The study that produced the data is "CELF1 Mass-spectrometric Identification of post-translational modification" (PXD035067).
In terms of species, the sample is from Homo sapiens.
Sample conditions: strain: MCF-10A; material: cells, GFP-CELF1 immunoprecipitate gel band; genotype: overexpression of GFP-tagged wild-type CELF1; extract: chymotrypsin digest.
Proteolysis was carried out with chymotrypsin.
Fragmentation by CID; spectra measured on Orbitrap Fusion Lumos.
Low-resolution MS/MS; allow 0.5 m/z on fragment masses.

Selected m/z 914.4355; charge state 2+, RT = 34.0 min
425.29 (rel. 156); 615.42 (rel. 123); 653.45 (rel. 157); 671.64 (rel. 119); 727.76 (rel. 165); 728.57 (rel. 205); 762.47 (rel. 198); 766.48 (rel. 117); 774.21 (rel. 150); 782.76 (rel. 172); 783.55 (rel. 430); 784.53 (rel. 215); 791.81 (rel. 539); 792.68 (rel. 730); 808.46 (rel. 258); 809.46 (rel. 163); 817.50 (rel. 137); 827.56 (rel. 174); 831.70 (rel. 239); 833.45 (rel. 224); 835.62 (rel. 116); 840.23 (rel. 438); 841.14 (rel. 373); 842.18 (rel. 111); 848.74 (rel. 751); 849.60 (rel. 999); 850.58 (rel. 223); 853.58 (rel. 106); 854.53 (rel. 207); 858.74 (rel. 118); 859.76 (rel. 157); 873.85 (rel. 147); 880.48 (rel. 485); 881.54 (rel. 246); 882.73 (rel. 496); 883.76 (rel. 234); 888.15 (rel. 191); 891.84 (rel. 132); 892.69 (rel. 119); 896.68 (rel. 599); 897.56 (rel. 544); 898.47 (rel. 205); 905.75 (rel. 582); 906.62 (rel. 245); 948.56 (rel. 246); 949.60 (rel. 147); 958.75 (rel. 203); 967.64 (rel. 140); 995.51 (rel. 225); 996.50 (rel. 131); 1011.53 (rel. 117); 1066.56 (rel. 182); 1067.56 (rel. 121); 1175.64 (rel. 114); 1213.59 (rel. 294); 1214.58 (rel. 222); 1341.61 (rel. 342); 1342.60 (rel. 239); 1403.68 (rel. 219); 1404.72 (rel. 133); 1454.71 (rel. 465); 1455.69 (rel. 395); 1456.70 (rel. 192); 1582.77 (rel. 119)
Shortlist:
1. SSLHPMGGLN(deam)AM(ox)QLQNL (0.99)
Molecular formula: C76H126N22O26S2 | Monoisotopic mass: 1826.8655 Da | Precursor mass error: -5.0 ppm | Matched intensity: 39% | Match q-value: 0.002 | Organism: Homo sapiens | Measured neutral mass: 1826.856 Da
Labelled peaks: 905.75 (prec-18^2), 791.81 (b15^2), 880.48 (b9), 1454.71 (b14), 1455.69 (b14 iso1), 1341.61 (b13), 1213.59 (b12), 881.54 (b9 iso1), 948.56 (y8), 1342.60 (b13 iso1), 995.51 (b10), 833.45 (y7), 1214.58 (b12 iso1), 1403.68 (y13), 762.47 (y6), 1066.56 (b11), 827.56 (y15^2), 653.45 (b6), 425.29 (b4), 949.60 (y8 iso1), 1404.72 (y13 iso1), 996.50 (b10 iso1), 615.42 (y5), 1067.56 (b11 iso1), 1582.77 (b15), 1175.64 (y11)